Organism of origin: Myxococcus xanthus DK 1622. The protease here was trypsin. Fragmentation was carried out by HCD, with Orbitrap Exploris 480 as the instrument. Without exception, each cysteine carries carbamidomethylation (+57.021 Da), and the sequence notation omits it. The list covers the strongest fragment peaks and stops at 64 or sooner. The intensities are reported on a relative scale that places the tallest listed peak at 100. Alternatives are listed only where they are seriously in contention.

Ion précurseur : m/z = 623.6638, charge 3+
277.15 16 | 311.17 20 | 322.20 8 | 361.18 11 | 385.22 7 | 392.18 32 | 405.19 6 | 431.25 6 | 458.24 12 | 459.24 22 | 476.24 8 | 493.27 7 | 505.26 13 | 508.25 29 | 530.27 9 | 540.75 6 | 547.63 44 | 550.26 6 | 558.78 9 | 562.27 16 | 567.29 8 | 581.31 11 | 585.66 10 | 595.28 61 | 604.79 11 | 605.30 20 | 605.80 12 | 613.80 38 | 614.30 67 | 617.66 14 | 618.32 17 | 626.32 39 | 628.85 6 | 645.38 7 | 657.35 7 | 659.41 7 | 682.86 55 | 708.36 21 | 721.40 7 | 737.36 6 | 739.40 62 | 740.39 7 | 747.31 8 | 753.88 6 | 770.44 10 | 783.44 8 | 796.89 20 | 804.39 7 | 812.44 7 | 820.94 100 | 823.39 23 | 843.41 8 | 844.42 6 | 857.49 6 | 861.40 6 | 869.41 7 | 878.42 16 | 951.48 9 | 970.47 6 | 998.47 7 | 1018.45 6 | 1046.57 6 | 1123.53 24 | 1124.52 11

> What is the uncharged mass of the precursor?
Taking the proton mass 1.00728 off the m/z and then multiplying by 3 gives 1867.970 Da.

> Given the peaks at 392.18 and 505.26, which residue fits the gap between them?
The gap equals 113.08 and corresponds to leucine or isoleucine (L/I), which has a residue mass of 113.08.

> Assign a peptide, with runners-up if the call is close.
DLYLLKGDKDLSFGER
P(correct): 0.99
Other candidates: none

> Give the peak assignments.
int LY = 277.15, y3 = 361.18, b3 = 392.18, y8²⁺ = 476.24, y13³⁺ = 493.27, b4 = 505.26, y4 = 508.25, y14³⁺ = 547.63, y10²⁺ = 562.27, b10²⁺ = 581.31, y5 = 595.28, precursor-H2O³⁺ = 617.66, y11²⁺ = 626.32, b11-H2O²⁺ = 628.85, y12²⁺ = 682.86, y6 = 708.36, y13²⁺ = 739.40, y14²⁺ = 820.94, y7 = 823.39, y8 = 951.48, b9 = 1046.57, y10 = 1123.53